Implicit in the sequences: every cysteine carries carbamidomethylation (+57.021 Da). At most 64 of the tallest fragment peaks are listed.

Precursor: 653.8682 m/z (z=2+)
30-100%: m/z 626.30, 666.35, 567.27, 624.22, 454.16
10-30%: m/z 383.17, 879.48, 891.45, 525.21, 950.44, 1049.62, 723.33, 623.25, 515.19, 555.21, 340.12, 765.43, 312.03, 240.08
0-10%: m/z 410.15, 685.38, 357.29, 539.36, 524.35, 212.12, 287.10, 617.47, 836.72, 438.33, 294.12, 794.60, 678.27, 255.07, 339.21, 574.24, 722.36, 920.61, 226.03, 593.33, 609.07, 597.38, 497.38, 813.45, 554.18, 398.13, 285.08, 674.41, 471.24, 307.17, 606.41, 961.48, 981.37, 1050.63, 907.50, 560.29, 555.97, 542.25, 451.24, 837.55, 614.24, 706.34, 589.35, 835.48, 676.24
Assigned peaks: y6 at 666.35, y5 at 567.27, b6-NH3 at 624.22, y4 at 454.16, y3 at 383.17, y8 at 879.48, b5-NH3 at 525.21, y9 at 950.44, y10 at 1049.62, b7-NH3 at 723.33, b6-H2O at 623.25, b3-NH3 at 340.12, y7 at 765.43, y2 at 312.03, b2-H2O at 240.08, b4-H2O at 410.15, b3 at 357.29, y2-H2O at 294.12, b3-H2O at 339.21, b7-H2O at 722.36, y10 isotope at 1050.63, b9-NH3 at 907.50, b5 at 542.25, b8-H2O at 835.48
Possible identities:
- QEVANVVIAAHR: secure, 99%
Matched intensity: 58%; Cleavages seen: 9 of 11; Taxon: Leishmania donovani; Precursor neutral mass: 1305.722 Da; Order not fixed by the main ion series: Q1-E2, H11-R12

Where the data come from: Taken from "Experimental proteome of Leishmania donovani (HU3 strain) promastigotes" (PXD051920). Species of origin: Leishmania donovani. Recorded for this sample: strain: HU3; material: promastigote cells; time: mid-logarithmic growth phase; medium: RPMI with 10% fetal bovine serum and hemin. Protease used: trypsin. Which instrument? LTQ Orbitrap Velos. The fragment scans are low resolution (about ±0.5 m/z).